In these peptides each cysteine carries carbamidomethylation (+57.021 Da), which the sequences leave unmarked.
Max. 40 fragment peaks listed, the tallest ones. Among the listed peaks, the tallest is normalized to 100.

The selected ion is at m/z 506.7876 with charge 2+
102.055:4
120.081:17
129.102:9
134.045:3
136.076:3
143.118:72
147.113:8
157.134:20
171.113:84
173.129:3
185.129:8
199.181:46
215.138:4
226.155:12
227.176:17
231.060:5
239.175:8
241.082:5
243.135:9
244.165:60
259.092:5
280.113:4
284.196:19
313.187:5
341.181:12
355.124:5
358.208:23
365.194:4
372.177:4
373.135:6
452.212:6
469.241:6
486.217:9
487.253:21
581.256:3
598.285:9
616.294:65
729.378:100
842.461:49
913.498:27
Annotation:
y6 729.38
b2 171.11
a2 143.12
y5 616.29
y2 244.17
y7 842.46
int. II-CO 199.18
y8 913.50
y3 358.21
y4 487.25
int. AI-CO 157.13
b3 284.20
int. II 227.18
y3-NH3 341.18
y2-H2O 226.16
int. IE 243.14
y5-H2O 598.29
int. IEEN 486.22
y1-H2O 129.10
y1 147.11
int. AI 185.13
y4-H2O 469.24
int. EEN 373.14
int. EE 259.09
int. EE-H2O 241.08
int. EEN-H2O 355.12
int. IE-CO 215.14
immonium E 102.06
y6++ 365.19
int. IEE 372.18
Leading candidate: VAIIEENPK - firm, 99%
Mods: none
Molecular formula: C45H77N11O15
Error: +0.6 ppm
Bonds covered: 8 of 8
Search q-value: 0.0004

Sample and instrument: Proteolysis was carried out with trypsin. Acquired on Q Exactive HF with HCD.